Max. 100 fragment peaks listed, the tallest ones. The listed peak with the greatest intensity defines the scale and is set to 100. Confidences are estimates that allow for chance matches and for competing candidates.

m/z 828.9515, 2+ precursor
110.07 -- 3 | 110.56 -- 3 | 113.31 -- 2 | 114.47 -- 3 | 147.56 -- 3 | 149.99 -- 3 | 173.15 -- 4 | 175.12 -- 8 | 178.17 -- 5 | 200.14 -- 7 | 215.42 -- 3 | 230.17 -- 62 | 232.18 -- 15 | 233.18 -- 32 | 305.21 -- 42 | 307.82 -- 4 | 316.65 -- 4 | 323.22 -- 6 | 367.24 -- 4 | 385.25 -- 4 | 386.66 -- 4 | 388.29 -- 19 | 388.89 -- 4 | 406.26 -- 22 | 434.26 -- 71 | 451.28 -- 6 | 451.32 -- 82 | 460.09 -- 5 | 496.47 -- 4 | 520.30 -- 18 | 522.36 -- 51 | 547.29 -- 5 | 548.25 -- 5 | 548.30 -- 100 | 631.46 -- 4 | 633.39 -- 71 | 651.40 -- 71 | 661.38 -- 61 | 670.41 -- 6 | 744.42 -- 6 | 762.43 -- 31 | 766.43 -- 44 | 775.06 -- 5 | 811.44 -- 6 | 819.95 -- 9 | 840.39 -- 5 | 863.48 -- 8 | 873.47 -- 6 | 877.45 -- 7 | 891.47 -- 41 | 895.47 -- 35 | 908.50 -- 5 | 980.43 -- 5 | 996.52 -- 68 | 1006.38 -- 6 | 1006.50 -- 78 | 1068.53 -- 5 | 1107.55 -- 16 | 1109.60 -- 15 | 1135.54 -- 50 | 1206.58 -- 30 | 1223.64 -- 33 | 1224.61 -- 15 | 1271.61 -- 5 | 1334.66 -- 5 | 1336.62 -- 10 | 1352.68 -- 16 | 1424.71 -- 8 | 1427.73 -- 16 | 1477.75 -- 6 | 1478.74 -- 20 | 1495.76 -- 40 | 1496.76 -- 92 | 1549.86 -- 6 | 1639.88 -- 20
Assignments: y1 at 451.32, y2 at 522.36, y3 at 651.40, y4 at 766.43, y5 at 895.47, y6 at 996.52, y7 at 1109.60, y8 at 1223.64, b1 at 434.26, b2 at 548.30, b3 at 661.38, b4 at 762.43, b5 at 891.47, b6 at 1006.50, b7 at 1135.54, b8 at 1206.58, y5-H2O at 877.45, b4-H2O at 744.42, b5-H2O at 873.47, a1 at 406.26, a2 at 520.30, a3 at 633.39, a5 at 863.48, a7 at 1107.55, prec-H2O 2+ at 819.95, tag ion at 305.21
Matches:
- [TMTpro]-ENITEDEAK[TMTpro]	confident
Chemical formula: C58[13C]14H119N13[15N]4O26
Calculated monoisotopic mass: 1655.8863 Da
Mass error: +1.3 ppm
Intensity explained: 67%
Bond coverage: 8 of 8
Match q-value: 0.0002
Precursor neutral mass: 1655.888 Da
Order not fixed by the main ion series: none

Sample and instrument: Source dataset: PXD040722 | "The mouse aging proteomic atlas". Sample source (organism): Mus musculus. The sample: strain: C57BL/6J; genotype: wild type; mixed in run: ages 6, 15, 24 and 30 months. Digestion of the proteins employed trypsin. The data come from Orbitrap Fusion Lumos.